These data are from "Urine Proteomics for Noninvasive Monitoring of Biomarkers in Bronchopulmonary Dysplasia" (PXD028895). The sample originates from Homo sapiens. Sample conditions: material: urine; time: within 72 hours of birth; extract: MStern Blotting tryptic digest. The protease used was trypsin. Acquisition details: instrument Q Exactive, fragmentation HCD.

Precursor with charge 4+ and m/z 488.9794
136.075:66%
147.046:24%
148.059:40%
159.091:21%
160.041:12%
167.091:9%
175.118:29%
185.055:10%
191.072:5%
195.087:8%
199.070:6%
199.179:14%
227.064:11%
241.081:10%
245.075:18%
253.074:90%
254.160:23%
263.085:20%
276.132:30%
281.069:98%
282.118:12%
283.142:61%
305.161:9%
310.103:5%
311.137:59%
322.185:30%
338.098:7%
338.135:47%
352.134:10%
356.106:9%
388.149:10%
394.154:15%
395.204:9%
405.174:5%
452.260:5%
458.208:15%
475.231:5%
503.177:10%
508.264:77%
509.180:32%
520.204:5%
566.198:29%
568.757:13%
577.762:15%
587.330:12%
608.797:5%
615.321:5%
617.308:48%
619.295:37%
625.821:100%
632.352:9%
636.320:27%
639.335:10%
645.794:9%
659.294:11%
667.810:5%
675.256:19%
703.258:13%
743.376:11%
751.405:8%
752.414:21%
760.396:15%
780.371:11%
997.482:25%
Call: C(+39.99)HIDGHPRPTYQWFR
How sure: 75%
Lower-ranked matches: none of these - 25%
Precursor neutral mass: 1951.888 Da
Identified fragments:
mz,ion
136.075,immonium Y
159.091,immonium W
167.091,internal GH-CO
175.118,y1
195.087,internal GH
253.074,a2
254.160,internal PR
281.069,b2
305.161,y2-NH3
322.185,y2
352.134,b6^2+
394.154,b3
452.260,internal PRPT
508.264,y3
509.180,b4
566.198,b5
568.757,b10-H2O^2+
577.762,b10^2+
615.321,internal PRPTY
617.308,y9-NH3^2+
619.295,y4-NH3
625.821,y9^2+
636.320,y4
659.294,b11^2+
703.258,b6
743.376,internal PRPTYQ
780.371,y12^2+
997.482,y7